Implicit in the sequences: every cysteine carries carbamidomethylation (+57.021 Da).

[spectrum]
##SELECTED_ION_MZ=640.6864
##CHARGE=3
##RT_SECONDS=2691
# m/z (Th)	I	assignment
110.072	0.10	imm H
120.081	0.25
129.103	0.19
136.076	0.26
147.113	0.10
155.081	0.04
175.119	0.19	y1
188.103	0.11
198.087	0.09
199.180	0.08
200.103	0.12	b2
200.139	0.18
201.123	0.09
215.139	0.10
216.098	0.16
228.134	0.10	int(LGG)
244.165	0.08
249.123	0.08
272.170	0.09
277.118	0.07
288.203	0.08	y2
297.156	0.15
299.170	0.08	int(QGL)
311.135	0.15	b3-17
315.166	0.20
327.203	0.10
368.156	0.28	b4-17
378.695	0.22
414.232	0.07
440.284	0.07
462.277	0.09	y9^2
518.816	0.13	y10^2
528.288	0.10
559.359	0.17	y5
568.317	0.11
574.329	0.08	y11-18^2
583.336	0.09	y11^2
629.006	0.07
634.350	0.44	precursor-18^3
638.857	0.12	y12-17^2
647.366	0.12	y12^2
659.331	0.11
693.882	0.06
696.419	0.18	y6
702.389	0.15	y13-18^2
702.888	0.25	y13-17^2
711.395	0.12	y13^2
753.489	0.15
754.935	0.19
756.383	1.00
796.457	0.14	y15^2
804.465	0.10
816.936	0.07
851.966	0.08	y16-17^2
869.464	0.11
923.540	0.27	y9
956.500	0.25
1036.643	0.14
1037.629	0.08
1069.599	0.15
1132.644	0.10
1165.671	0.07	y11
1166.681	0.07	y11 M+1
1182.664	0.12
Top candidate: QAQGLQQELGGLHSALLR selected as M+1 (0.90)
Modified residues: none | Formula: C82H139N27O26 | Calculated mass: 1918.0385 Da | Matched intensity: 39% | Protein match: Integrator complex subunit 2 (INTS2, Q9H0H0) | Residues: 695-712 | Organism: Homo sapiens | Precursor neutral mass: 1919.037 Da (M+1 peak)

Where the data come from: Derived from Homo sapiens. Proteolysis was carried out with trypsin. MS2 fragmentation method: HCD.